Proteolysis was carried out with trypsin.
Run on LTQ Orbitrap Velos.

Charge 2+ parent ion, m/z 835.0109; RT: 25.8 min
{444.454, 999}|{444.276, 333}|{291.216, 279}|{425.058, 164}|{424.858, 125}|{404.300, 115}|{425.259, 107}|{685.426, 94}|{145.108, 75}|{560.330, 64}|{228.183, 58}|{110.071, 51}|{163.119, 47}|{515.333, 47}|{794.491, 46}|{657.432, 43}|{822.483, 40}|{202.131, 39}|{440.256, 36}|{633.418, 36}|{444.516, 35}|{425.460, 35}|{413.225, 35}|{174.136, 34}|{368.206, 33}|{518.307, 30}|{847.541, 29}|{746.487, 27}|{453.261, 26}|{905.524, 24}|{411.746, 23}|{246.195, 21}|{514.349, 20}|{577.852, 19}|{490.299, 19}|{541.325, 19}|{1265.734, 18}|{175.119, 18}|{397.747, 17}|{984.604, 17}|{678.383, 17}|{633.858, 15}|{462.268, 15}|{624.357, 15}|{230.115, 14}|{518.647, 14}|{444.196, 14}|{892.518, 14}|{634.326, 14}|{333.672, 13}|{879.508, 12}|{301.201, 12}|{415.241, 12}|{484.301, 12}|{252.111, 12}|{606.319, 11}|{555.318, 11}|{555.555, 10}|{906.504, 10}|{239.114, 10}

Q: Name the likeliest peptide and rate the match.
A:
1. [+144.1021]-GPNK[+144.1021]HTLTQIK[+144.1021] [high, 99%]

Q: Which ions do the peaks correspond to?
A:
y1	291.22
y2	404.30
y5	746.49
y6	847.54
y7	984.60
b1	202.13
b3	413.23
b4	685.43
b5	822.48
b5^2+	411.75
b6^2+	462.27
b9	1265.73
y3-18	514.35
y3-17	515.33
b6-18	905.52
b6-17	906.50
b6-18^2+	453.26
b8-18^2+	560.33
b9-18^2+	624.36
a1	174.14
a4	657.43
a5	794.49
int. PNK[+144.1021]	484.30
imm. H	110.07
whole tag	145.11

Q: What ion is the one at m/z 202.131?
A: m/z 202.131 is b1: the first residue (G), charge 1+.

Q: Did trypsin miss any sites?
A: The missed-cleavage count is 1, with no cut after K4.

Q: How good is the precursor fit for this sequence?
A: The calculated m/z is 835.0097, so the error is +1.5 ppm.

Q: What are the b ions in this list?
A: b1, b3, b4, b5, b6 and b9.